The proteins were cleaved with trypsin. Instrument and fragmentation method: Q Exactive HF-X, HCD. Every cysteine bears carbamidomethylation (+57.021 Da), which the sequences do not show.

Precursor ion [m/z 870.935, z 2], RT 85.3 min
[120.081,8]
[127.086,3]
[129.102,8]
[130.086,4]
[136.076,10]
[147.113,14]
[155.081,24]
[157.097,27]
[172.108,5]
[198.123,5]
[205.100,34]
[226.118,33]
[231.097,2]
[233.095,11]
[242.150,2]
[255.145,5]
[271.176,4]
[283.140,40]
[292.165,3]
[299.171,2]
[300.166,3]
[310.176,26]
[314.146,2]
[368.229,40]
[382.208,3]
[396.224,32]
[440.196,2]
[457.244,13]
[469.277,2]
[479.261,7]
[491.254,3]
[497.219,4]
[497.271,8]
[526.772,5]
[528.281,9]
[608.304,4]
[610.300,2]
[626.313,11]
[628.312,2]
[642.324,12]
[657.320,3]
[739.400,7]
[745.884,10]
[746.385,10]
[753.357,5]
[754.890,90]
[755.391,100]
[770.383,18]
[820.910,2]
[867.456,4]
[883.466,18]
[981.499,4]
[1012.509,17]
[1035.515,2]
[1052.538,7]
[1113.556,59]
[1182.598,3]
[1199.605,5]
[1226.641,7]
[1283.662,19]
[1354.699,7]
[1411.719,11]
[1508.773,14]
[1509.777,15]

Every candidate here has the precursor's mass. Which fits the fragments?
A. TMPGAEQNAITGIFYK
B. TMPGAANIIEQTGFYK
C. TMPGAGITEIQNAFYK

C, peptide TMPGAGITEIQNAFYK. b and y ions matched to peaks: 10 for A, 10 for B and 17 for C.

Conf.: confident
Peak annotations: 147.113 y1 | 310.176 y2 | 457.244 y3 | 528.281 y4 | 642.324 y5 | 770.383 y6 | 883.466 y7 | 1012.509 y8 | 1113.556 y9 | 1226.641 y10 | 1283.662 y11 | 1354.699 y12 | 1411.719 y13 | 1508.773 y14 | 754.890 y14++ | 233.095 b2 | 628.312 b7 | 129.102 y1-H2O | 130.086 y1-NH3 | 292.165 y2-H2O | 753.357 y6-NH3 | 745.884 y14-H2O++ | 440.196 b5-H2O | 497.219 b6-H2O | 610.300 b7-H2O | 205.100 a2 | 127.086 int. PG-CO | 155.081 int. PG | 226.118 int. PGA | 231.097 int. TE | 242.150 int. IQ | 283.140 int. PGAG | 299.171 int. GAGI | 314.146 int. QNA | 396.224 int. PGAGI | 497.271 int. PGAGIT | 120.081 Imm-F | 136.076 Imm-Y | 746.385 y14-H2O++ isotope | 755.391 y14++ isotope | 1509.777 y14 isotope